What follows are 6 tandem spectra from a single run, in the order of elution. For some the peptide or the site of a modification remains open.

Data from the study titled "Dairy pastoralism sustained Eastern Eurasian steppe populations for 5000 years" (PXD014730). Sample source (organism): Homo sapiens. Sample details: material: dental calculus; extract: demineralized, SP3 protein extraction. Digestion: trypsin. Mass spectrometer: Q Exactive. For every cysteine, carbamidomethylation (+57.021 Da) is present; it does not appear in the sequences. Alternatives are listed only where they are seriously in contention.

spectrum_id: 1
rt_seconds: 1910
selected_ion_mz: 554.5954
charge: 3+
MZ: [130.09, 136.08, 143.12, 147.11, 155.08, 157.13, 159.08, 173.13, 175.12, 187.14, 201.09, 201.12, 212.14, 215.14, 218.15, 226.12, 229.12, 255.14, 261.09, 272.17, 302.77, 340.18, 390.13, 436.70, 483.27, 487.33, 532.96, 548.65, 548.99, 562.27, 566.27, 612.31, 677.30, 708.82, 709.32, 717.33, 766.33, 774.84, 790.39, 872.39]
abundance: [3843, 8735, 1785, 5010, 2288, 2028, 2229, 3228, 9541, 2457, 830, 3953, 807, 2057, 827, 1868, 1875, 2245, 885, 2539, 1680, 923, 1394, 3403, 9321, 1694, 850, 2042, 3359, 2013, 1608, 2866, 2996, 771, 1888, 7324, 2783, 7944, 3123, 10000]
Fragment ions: immonium Y = 136.08; y1 = 175.12; a2 = 201.12; internal QP = 226.12; b2 = 229.12; y2-NH3 = 255.14; internal PM(+31.99) = 261.09; y2 = 272.17; internal PM(+31.99)E = 390.13; y7++ = 436.70; y4 = 483.27; internal NRYQ = 562.27; y5 = 612.31; y11-NH3++ = 708.82; y11++ = 717.33; y12-NH3++ = 766.33; y12++ = 774.84; b6 = 790.39; y7 = 872.39
ID: LDNRYQPM(+31.99)EPNPR
Match probability: 90%
Next best: none found

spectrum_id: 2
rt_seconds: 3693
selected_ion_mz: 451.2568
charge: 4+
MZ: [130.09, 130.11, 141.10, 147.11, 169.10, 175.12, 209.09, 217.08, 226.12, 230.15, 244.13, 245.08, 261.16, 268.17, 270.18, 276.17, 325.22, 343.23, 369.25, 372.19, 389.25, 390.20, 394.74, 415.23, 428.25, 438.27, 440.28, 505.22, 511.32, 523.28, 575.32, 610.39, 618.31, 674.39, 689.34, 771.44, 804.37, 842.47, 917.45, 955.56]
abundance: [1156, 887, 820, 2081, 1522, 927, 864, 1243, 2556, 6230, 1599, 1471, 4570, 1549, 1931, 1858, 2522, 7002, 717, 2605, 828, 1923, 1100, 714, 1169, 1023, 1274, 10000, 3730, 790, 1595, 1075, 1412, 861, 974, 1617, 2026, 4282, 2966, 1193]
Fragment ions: y1-NH3 = 130.09; internal PA-CO = 141.10; y1 = 147.11; internal PA = 169.10; internal N(+0.98)E-CO = 217.08; b2 = 230.15; y2-NH3 = 244.13; internal N(+0.98)E = 245.08; y2 = 261.16; internal PAV = 268.17; internal FK = 276.17; b3-H2O = 325.22; b3 = 343.23; y3-H2O = 372.19; internal FKI = 389.25; y3 = 390.20; internal PAVF = 415.23; internal KIDA = 428.25; b4 = 440.28; y4 = 505.22; b5 = 511.32; y9++ = 523.28; b6 = 610.39; y5 = 618.31; y6 = 689.34; b14++ = 771.44; y7 = 804.37; y15-NH3++ = 842.47; y8 = 917.45
ID: TKIPAVFKIDALN(+0.98)ENK
Match probability: 99%
Next best: none found

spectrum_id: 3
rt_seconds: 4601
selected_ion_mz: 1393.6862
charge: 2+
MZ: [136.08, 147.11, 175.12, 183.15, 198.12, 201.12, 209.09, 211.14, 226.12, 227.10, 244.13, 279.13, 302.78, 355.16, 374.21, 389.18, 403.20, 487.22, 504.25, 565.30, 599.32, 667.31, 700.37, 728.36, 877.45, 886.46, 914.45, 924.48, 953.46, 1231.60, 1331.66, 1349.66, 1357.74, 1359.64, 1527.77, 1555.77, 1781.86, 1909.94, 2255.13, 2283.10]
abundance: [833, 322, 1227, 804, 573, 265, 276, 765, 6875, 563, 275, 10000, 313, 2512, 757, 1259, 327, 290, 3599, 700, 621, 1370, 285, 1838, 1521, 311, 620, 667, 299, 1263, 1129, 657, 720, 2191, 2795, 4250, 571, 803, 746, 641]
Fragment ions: immonium Y = 136.08; internal PL-CO = 183.15; internal QP-CO = 198.12; internal PE-H2O = 209.09; internal PL = 211.14; internal QP = 226.12; internal PE = 227.10; y2 = 279.13; internal PEQ = 355.16; internal PLY = 374.21; y3-H2O = 389.18; y4-NH3 = 487.22; y4 = 504.25; internal PEQPL = 565.30; internal PLYPQ = 599.32; y5 = 667.31; internal PEQPLY = 728.36; y7 = 877.45; a8 = 886.46; b8 = 914.45; b9-H2O = 953.46; b11 = 1231.60; a12 = 1331.66; b12 = 1359.64; a14 = 1527.77; b14 = 1555.77; b16 = 1781.86; b17 = 1909.94; a20 = 2255.13; b20 = 2283.10
ID: IGRFGYGYGPYQPVPEQPLYPQPY
Match probability: 90%
Next best: none found

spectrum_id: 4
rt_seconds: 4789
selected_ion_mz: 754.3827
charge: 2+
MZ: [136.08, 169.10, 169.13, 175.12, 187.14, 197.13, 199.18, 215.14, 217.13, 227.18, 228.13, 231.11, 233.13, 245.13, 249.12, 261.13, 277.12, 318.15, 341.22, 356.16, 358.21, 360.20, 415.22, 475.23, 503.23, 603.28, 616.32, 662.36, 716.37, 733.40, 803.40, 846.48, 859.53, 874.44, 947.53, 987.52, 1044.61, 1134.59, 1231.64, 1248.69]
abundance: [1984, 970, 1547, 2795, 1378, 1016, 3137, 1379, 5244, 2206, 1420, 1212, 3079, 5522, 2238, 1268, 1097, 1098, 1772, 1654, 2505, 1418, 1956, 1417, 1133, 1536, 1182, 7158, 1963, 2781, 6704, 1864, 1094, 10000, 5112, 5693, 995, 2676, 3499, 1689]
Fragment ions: y1 = 175.12; internal FP-CO = 217.13; internal FP = 245.13; a2 = 249.12; b2 = 277.12; b3-H2O = 356.16; internal PFL = 358.21; y3 = 360.20; y4 = 475.23; b4-H2O = 503.23; y5 = 603.28; y11++ = 616.32; y6 = 716.37; y7 = 803.40; y8 = 874.44; y9 = 987.52; y10 = 1134.59; y11 = 1231.64
ID: Q(+0.98)FPFLASIQN(+0.98)QGR
Match probability: 95%
Next best: none found

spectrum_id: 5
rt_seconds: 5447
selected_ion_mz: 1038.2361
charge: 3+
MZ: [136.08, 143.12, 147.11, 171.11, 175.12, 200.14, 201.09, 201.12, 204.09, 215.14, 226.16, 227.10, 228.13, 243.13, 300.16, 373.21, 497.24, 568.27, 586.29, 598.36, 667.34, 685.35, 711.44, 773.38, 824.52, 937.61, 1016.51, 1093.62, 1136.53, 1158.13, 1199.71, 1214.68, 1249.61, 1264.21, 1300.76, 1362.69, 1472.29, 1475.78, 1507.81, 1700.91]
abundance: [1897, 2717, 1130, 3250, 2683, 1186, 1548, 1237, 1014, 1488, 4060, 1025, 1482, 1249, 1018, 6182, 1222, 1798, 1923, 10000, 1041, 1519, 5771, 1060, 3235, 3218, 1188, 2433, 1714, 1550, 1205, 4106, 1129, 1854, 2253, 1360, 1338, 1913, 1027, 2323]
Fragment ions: a2 = 143.12; y1 = 147.11; b2 = 171.11; internal QV-CO = 200.14; internal AE = 201.09; internal IT = 215.14; internal PK = 226.16; internal PE = 227.10; internal QV = 228.13; internal LE = 243.13; b3 = 300.16; y3 = 373.21; b6-H2O = 568.27; b6 = 586.29; y5 = 598.36; b7-H2O = 667.34; b7 = 685.35; y6 = 711.44; y7 = 824.52; y8 = 937.61; y19++ = 1093.62; y20++ = 1158.13; y10 = 1199.71; y21++ = 1214.68; y22++ = 1264.21; y11 = 1300.76; y15 = 1700.91
ID: VAEGTQVLELPFKGDDITM(+31.99)VLILPKPEK
Match probability: 85%
Next best: none found

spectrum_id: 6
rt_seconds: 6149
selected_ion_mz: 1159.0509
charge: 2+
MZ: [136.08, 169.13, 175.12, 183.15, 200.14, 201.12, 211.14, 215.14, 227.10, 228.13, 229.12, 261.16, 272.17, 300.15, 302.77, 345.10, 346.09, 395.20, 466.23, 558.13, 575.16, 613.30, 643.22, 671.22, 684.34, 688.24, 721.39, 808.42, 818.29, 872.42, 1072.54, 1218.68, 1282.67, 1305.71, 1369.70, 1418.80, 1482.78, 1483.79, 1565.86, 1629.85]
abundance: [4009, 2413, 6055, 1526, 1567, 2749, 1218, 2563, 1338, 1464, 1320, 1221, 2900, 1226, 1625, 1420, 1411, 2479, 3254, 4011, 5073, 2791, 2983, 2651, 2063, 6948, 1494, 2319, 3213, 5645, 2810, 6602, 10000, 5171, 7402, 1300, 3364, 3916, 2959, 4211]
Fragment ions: internal PL-CO = 183.15; internal LS = 201.12; internal PL = 211.14; internal N(+0.98)I = 229.12; internal IF = 261.16; b3 = 345.10; internal DN(+0.98)D = 346.09; y3 = 395.20; y4 = 466.23; b5-NH3 = 558.13; b5 = 575.16; y5 = 613.30; b6-NH3 = 671.22; y6 = 684.34; b6 = 688.24; y7-CH4SO = 721.39; y8-CH4SO = 808.42; b7-NH3 = 818.29; y8 = 872.42; y10 = 1072.54; y12-CH4SO = 1218.68; y12 = 1282.67; y13-CH4SO = 1305.71; y13 = 1369.70; y14-CH4SO = 1418.80; y14 = 1482.78; y14 13C = 1483.79; y15-CH4SO = 1565.86; y15 = 1629.85
ID: NDN(+0.98)DN(+0.98)IFLSPLSISTAFAM(+15.99)TK
Match probability: 50%
Next best: N(+0.98)DN(+0.98)DNIFLSPLSISTAFAM(+15.99)TK (prob. 40%); N(+0.98)DNDN(+0.98)IFLSPLSISTAFAM(+15.99)TK (prob. 5%)